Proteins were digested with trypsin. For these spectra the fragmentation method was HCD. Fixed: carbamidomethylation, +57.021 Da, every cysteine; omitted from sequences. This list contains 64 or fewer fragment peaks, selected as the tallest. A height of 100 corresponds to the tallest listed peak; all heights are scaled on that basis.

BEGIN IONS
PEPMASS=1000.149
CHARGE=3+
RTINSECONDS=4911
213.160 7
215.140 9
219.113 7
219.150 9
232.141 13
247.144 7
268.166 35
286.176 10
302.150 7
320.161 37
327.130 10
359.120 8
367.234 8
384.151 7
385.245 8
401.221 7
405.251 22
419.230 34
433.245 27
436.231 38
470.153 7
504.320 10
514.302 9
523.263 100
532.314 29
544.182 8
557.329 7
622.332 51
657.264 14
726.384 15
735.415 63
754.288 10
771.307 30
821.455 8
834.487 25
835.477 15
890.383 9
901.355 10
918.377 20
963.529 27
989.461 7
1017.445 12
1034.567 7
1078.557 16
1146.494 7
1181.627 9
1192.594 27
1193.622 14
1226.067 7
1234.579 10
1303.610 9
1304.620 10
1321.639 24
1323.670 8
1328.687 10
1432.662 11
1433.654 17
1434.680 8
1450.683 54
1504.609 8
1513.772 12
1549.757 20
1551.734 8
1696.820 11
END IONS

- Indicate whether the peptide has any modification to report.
  No reportable modification.

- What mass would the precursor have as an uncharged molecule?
  Mass (neutral) 2997.425 Da, computed as (m/z − 1.00728) × 3.

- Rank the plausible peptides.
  {"ITAFVPNDGCLNFVEENDEVLVSGFGR": "99%"}

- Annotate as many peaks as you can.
  m/z 523.263: y5+
m/z 735.415: y7+
m/z 1450.683: y13+
m/z 622.332: y6+
m/z 436.231: y4+
m/z 320.161: int TAF
m/z 268.166: b3-H2O+
m/z 419.230: int TAFV
m/z 532.314: b5+
m/z 433.245: b4+
m/z 963.529: y9+
m/z 1192.594: y11+
m/z 834.487: y8+
m/z 1321.639: y12+
m/z 405.251: a4+
m/z 1549.757: y14+
m/z 1433.654: y13-NH3+
m/z 1078.557: y10+
m/z 726.384: b7-NH3+
m/z 657.264: int PNDGCL
m/z 232.141: y2+
m/z 1696.820: y15+
m/z 1432.662: b13-NH3+
m/z 286.176: b3+
m/z 1304.620: y12-NH3+
m/z 504.320: a5+
m/z 327.130: int PND
m/z 215.140: b2+
m/z 219.150: int FV-CO
m/z 514.302: b5-H2O+
m/z 544.182: int PNDGC
m/z 359.120: int END
m/z 247.144: int FV
m/z 302.150: int TAF-H2O
m/z 213.160: int VL
m/z 384.151: int PNDG
m/z 219.113: int AF

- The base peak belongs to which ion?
  It is y5+ at m/z 523.263: the last 5 residues (SGFGR), charge 1+.

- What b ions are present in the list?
  b2, b3, b4 and b5.

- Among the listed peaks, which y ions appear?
  y2, y4, y5, y6, y7, y8, y9, y10, y11, y12, y13, y14 and y15.

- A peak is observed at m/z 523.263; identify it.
  Peak at m/z 523.263, assigned y5+: the last 5 residues (SGFGR), charge 1+.